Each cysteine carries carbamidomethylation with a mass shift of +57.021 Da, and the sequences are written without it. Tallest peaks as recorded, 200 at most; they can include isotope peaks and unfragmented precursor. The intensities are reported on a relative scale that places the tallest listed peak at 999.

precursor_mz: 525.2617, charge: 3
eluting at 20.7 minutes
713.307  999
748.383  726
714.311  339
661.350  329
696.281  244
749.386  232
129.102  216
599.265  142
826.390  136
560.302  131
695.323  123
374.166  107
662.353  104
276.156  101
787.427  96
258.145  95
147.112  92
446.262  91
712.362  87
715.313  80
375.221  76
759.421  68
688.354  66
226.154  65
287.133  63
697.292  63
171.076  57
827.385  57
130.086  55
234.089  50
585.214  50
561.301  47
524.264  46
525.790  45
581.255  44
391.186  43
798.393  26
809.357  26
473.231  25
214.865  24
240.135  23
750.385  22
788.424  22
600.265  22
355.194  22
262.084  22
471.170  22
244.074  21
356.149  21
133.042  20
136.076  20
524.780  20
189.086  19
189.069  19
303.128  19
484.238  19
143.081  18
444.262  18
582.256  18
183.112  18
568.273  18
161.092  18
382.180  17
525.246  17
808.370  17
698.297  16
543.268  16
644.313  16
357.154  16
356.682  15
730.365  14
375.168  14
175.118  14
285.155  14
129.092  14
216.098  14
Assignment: KPEEDNISTNAVEK (0.99)
Modified residues: none
Theoretical neutral mass: 1572.7631 Da
Share of listed intensity explained: 80%
Bonds covered: 12 of 13
Observed mass: 1572.763 Da
Marked peaks:
147.112 y1 +K
276.156 y2 +E
375.221 y3 +V
446.262 y4 +A
560.302 y5 +N
661.350 y6 +T
748.383 y7 +S
226.154 b2 +KP
355.194 b3 +E
484.238 b4 +E
599.265 b5 +D
713.307 b6 +N
826.390 b7 +I
129.102 y1-H2O
130.086 y1-NH3
258.145 y2-H2O
730.365 y7-H2O
581.255 b5-H2O
696.281 b6-NH3
798.393 a7
161.092 internal-ST-CO
171.076 internal-ST-H2O
189.086 internal-ST
216.098 internal-TN
285.155 internal-NAV
287.133 internal-TNA
303.128 internal-STN
374.166 internal-STNA
471.170 internal-PEED
585.214 internal-PEEDN
698.297 internal-PEEDNI
375.168 internal-STNA isotope
561.301 y5 isotope
582.256 b5-H2O isotope
600.265 b5 isotope
662.353 y6 isotope
714.311 b6 isotope
715.313 b6 2nd isotope
749.386 y7 isotope
750.385 y7 2nd isotope

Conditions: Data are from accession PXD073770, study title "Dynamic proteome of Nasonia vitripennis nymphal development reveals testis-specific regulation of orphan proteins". Organism(s): Nasonia vitripennis. Digestion protease: trypsin. The measurements were made on Q Exactive HF.